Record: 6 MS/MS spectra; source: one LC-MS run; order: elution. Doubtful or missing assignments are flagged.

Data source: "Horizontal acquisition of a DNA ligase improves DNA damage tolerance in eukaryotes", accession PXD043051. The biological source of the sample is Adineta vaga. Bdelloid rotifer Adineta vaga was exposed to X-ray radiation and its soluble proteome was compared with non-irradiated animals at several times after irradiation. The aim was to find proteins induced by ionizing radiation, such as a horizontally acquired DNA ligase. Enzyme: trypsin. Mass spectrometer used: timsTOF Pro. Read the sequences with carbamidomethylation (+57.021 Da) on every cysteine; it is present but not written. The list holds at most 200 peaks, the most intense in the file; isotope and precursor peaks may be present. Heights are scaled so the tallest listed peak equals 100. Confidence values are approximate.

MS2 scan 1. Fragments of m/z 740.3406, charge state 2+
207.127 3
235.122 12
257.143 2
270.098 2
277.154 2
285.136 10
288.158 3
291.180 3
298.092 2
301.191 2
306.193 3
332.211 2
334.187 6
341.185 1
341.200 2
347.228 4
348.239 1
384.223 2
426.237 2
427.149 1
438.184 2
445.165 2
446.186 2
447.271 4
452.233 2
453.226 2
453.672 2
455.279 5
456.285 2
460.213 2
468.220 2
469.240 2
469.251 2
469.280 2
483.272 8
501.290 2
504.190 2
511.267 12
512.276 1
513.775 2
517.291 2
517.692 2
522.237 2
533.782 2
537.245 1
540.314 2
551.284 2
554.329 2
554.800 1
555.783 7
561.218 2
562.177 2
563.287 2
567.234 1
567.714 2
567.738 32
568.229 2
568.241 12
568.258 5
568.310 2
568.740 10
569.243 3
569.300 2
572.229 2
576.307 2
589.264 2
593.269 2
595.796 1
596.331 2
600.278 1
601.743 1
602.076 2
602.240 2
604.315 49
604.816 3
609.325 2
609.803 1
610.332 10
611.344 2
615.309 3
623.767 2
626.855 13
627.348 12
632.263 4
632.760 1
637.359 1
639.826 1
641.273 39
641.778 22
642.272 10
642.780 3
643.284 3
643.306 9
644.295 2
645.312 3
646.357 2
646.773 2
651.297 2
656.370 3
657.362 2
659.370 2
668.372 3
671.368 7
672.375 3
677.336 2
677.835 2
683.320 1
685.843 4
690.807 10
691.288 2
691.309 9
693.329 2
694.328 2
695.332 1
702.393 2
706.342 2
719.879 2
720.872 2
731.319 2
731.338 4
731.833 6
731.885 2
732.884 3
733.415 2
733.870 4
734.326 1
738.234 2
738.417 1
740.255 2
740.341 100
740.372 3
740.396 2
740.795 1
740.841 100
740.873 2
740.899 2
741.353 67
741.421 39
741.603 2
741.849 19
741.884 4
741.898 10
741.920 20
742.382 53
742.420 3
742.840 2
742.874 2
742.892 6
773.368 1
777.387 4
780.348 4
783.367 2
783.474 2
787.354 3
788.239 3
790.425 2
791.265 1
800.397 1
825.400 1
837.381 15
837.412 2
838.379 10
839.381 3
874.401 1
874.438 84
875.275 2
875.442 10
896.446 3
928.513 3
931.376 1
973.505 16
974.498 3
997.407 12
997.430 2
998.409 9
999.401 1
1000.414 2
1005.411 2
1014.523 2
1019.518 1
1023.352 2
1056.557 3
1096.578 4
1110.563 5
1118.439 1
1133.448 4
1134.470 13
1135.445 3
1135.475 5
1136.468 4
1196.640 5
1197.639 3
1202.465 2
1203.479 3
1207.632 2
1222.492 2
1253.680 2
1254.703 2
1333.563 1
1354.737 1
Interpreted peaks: none made
Putative IDs: no peptide assigned

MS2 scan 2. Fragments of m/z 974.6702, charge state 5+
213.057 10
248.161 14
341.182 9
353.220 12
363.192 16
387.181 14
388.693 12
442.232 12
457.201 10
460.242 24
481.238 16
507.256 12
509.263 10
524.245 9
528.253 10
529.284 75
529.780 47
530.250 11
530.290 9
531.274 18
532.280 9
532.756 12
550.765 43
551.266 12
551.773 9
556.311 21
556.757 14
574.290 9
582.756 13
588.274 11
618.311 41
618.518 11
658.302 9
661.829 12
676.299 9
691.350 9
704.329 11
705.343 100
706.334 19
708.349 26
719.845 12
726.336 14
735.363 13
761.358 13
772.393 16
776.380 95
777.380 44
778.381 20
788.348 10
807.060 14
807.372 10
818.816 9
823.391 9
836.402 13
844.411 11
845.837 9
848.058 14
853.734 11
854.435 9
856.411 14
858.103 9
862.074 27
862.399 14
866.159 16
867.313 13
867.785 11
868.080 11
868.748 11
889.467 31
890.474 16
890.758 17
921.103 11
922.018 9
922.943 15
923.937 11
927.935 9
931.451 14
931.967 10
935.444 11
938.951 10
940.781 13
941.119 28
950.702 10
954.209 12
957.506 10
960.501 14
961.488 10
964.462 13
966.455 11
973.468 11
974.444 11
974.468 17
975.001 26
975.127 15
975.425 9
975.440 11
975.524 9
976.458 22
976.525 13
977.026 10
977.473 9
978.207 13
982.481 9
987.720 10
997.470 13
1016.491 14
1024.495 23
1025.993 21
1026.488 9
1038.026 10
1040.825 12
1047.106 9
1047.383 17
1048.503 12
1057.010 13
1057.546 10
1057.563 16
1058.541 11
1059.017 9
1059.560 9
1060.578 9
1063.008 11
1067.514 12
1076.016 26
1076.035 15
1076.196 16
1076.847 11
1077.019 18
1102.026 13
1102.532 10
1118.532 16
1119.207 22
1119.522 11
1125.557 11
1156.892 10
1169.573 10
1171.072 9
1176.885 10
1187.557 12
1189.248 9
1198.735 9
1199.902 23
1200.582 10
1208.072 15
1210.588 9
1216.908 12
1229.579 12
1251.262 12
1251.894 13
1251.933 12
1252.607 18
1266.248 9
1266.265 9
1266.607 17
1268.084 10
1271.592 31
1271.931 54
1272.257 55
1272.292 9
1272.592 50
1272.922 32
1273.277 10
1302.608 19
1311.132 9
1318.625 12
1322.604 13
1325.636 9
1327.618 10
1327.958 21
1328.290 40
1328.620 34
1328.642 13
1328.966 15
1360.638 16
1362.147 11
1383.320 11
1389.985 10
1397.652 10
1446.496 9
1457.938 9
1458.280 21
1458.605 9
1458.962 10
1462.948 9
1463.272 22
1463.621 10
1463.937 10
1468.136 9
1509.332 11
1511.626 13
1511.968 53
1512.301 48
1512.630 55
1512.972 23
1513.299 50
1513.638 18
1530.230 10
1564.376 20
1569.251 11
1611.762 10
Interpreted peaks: none made
Putative IDs: no confident match

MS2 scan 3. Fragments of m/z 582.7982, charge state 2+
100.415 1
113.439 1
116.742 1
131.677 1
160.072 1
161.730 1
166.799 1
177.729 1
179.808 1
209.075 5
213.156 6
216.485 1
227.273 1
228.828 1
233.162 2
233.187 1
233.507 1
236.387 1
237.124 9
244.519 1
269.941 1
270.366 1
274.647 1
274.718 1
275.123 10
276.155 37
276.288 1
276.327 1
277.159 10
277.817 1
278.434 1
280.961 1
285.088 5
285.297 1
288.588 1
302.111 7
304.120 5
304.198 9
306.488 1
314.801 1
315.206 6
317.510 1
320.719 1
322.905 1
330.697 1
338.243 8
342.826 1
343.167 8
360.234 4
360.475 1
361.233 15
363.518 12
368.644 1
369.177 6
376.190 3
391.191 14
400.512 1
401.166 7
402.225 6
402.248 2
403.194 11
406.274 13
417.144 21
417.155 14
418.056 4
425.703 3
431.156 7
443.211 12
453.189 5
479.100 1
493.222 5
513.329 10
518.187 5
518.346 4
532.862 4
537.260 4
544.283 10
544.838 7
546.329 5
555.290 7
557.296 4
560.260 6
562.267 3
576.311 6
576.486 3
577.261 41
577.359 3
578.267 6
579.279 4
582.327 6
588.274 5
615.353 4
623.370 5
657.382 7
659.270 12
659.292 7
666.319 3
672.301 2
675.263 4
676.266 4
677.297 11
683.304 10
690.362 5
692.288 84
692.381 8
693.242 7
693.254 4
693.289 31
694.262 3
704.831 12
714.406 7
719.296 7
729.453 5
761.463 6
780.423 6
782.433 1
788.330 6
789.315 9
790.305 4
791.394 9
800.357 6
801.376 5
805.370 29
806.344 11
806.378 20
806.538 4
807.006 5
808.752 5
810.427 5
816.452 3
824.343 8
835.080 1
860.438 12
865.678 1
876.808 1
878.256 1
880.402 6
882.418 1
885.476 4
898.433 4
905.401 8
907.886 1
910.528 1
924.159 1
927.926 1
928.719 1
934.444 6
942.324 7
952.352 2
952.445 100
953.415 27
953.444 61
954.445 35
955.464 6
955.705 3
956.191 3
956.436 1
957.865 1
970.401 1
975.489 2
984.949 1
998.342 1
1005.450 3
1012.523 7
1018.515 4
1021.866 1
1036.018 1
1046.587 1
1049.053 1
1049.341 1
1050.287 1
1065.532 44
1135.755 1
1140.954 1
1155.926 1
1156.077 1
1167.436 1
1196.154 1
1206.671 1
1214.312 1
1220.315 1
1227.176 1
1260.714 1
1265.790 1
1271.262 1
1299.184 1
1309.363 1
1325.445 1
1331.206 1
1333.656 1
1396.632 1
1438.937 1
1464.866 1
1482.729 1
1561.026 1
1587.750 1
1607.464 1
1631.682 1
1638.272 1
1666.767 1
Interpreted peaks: b2 = 213.156, y2 = 276.155, y2+i = 277.159, b3 = 360.234, y6^2 = 403.194, DWD internal = 417.144, WDE internal = 431.156, FLDW internal = 562.267, y4 = 577.261, y4+i = 578.267, y5-17 = 675.263, y5 = 692.288, y6 = 805.370, y6+i = 806.378, y7-18 = 934.444, y7 = 952.445, y7+i = 953.444, y7+2i = 954.445, y8 = 1065.532
Putative IDs: {"VIFLDWDEK": 0.85, "another sequence or form": 0.15}
Modified residues: none; Error: -3.8 ppm; Bonds covered: 6 of 8; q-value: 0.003

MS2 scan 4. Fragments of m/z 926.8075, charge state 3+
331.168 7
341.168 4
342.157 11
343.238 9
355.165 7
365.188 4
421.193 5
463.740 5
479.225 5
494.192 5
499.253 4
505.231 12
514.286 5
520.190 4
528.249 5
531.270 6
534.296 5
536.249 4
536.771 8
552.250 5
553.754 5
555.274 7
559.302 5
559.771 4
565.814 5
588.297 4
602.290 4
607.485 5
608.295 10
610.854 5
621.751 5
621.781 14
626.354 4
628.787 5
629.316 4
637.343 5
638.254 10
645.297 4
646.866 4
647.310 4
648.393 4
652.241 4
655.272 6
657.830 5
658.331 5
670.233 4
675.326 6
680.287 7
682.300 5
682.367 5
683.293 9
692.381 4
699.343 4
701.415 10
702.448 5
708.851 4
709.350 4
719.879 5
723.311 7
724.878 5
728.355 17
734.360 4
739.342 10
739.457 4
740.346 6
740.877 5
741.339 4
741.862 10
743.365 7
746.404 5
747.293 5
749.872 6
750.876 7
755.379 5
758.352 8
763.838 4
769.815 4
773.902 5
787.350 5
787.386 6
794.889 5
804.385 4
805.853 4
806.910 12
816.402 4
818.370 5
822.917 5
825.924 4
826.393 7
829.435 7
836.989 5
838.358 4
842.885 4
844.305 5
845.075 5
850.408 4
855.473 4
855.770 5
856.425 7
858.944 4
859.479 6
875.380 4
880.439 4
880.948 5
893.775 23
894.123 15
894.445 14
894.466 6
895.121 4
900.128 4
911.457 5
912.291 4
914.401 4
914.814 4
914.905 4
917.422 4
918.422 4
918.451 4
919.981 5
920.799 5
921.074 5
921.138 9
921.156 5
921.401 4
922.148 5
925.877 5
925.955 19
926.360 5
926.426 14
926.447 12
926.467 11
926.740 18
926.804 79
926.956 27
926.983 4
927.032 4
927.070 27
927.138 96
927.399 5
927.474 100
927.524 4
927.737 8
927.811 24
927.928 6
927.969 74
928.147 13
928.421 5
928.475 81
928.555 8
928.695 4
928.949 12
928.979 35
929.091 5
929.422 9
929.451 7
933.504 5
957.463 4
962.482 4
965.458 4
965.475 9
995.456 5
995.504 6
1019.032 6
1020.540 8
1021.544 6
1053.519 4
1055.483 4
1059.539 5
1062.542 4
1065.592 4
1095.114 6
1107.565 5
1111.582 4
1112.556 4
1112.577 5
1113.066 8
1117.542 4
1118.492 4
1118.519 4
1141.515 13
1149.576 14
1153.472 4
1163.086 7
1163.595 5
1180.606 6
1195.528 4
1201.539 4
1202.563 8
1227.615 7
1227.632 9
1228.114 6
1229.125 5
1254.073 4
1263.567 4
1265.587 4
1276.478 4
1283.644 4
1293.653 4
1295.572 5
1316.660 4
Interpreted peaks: none made
Putative IDs: none found

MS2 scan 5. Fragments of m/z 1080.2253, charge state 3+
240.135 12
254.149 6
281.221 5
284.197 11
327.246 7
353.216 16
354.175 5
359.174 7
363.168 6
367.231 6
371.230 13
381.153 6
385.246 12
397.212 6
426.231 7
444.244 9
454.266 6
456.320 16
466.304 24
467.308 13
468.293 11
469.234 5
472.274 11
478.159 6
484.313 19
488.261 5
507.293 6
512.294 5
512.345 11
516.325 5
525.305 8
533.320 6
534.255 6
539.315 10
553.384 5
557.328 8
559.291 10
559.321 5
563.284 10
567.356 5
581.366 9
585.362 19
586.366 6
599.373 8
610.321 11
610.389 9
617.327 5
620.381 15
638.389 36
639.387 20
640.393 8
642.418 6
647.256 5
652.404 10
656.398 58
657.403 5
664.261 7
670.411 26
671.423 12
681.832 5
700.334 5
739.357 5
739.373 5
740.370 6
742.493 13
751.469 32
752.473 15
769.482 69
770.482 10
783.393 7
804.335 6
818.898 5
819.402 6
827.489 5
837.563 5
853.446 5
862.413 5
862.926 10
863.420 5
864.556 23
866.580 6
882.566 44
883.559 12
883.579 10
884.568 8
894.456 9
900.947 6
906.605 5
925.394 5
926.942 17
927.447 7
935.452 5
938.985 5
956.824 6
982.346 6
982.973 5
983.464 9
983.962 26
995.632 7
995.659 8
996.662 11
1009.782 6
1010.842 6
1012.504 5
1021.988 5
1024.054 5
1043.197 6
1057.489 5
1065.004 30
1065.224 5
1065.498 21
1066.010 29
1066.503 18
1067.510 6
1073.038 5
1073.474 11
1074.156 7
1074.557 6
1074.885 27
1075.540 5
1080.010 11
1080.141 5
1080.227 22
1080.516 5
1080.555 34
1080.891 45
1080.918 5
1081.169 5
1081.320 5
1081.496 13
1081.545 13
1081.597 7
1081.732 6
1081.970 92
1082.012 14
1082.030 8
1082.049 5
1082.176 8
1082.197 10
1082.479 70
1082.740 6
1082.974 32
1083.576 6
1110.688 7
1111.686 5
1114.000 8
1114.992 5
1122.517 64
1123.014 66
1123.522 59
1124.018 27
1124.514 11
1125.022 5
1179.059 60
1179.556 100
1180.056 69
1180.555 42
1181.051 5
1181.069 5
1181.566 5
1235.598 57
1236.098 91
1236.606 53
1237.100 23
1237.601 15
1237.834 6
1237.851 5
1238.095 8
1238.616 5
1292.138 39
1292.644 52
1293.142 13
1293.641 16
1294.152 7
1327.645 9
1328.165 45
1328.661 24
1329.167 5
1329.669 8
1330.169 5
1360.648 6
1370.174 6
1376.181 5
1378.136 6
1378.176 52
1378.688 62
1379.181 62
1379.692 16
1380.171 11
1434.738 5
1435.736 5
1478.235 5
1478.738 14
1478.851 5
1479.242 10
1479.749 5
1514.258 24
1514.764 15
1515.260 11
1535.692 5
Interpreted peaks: y7^2 = 385.246, YDRK internal = 563.284, y5-18 = 567.356, y5 = 585.362, y5+i = 586.366, y6-18 = 638.389, y6-18+i = 639.387, y6-18+2i = 640.393, y6 = 656.398, y6+i = 657.403, y7-18 = 751.469, y7-18+i = 752.473, y7 = 769.482, y7+i = 770.482, y8-18 = 864.556, y8 = 882.566, precursor-17^3 = 1074.557, b20^2 = 1179.059, b20^2+i = 1179.556, b20^2+2i = 1180.056, b20^2+3i = 1180.555, b21^2 = 1235.598, b21^2+i = 1236.098, b21^2+2i = 1236.606, b21^2+3i = 1237.100, b22^2 = 1292.138, b22^2+i = 1292.644, b22^2+2i = 1293.142, b22^2+3i = 1293.641, b23^2 = 1327.645, b24^2 = 1376.181
Putative IDs: {"YGGSTSLTQYNEHYDRKGIWLIAPLISR": 0.60, "another sequence or form": 0.40}

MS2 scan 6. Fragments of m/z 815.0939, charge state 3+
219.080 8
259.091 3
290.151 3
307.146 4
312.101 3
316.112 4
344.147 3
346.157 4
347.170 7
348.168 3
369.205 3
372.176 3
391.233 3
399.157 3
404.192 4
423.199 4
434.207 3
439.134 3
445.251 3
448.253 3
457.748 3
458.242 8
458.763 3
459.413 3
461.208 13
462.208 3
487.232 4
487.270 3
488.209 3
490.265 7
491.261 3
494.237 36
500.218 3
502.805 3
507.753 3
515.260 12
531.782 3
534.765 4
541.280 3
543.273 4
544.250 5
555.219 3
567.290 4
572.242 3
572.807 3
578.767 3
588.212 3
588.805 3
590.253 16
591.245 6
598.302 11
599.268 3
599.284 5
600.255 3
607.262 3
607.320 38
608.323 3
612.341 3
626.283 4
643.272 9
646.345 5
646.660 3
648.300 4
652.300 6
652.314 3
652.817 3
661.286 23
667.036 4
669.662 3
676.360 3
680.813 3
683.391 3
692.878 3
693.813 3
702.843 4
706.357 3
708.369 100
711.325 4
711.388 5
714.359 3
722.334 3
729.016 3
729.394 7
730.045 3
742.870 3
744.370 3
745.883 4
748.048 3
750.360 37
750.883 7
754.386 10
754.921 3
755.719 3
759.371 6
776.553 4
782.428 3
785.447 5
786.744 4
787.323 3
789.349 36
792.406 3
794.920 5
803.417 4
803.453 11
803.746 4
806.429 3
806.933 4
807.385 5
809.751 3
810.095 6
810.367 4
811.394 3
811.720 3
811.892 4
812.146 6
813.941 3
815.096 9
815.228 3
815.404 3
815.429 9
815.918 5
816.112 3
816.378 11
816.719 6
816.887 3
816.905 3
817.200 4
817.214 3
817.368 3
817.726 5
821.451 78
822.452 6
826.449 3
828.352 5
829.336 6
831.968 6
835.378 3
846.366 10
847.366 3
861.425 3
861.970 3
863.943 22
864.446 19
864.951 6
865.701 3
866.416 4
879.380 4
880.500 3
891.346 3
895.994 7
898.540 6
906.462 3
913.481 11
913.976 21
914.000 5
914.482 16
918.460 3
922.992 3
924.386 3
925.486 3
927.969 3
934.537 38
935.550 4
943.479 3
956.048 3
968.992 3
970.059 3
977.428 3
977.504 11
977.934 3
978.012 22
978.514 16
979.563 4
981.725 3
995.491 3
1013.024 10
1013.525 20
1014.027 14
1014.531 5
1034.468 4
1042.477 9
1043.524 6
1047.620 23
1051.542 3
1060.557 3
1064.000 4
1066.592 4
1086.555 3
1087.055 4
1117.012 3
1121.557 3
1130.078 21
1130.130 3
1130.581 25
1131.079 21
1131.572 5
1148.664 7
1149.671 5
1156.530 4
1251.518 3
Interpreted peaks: y7^2 = 457.748, b5 = 490.265, y13^2 = 806.429, y13^2+i = 806.933, precursor^3 = 815.096, precursor^3+i = 815.429, y14^2 = 863.943, y14^2+i = 864.446, y14^2+2i = 864.951, y15^2 = 913.481, y15^2+i = 913.976, y15^2+2i = 914.482, y16-17^2 = 968.992, y16^2 = 977.504, y16^2+i = 978.012, y16^2+2i = 978.514, y17^2 = 1013.024, y17^2+i = 1013.525, y17^2+2i = 1014.027, y17^2+3i = 1014.531, y8 = 1043.524, y18^2 = 1086.555, y18^2+i = 1087.055, y19-17^2 = 1121.557, y19^2 = 1130.078, y19^2+i = 1130.581, y19^2+2i = 1131.079, y19^2+3i = 1131.572
Putative IDs: {"AISFAQVDLDNIIEHLNDLFR": 0.65, "another sequence or form": 0.35}